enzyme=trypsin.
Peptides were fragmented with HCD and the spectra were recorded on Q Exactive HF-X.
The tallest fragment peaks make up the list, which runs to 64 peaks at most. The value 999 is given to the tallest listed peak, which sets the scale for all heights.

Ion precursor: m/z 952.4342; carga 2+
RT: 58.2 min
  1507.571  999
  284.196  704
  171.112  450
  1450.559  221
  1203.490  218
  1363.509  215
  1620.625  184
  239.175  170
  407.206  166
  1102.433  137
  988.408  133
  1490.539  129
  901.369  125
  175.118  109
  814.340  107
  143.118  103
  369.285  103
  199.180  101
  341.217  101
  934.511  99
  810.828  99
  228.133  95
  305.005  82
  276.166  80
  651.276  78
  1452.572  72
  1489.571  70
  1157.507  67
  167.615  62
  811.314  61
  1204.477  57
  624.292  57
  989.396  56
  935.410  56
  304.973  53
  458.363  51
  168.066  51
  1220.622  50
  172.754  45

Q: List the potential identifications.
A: VALIGSC[Carbamidomethyl]TNSSYEDMTR
How sure: firm, 99%
Runners-up: none

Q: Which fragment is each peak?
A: a2 at 143.118, b2 at 171.112, y1 at 175.118, y2 at 276.166, b3 at 284.196, y3 at 407.206, y5 at 651.276, y14^2 at 810.828, y6 at 814.340, y7 at 901.369, y8 at 988.408, y9 at 1102.433, y10 at 1203.490, y11 at 1363.509, y12 at 1450.559, y13-18 at 1489.571, y13-17 at 1490.539, y13 at 1507.571

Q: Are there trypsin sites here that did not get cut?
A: None were missed.

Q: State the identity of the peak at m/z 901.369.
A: Ion y7 is the peak at m/z 901.369: the last 7 residues (SYEDMTR), charge 1+.